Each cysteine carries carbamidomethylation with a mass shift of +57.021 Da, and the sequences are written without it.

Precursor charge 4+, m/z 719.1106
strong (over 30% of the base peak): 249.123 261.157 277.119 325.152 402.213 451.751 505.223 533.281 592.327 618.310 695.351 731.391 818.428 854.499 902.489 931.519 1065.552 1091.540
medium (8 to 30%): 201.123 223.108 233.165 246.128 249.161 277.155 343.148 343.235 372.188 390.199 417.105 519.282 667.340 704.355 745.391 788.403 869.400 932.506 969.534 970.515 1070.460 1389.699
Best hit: FEPPLFHPNVYPSGTVCLSLLDENK [0.90]
Chemical formula: C132H197N31O39S
Peak labels: 249.123 [a2+], 261.157 [y2+], 277.119 [b2+], 372.188 [y3-H2O+], 390.199 [y3+], 505.223 [y4+], 592.327 [int PPLFH], 618.310 [y5+], 818.428 [y7+], 931.519 [y8+], 1091.540 [y9+]

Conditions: Proteins were digested with trypsin. Ions fragmented via HCD.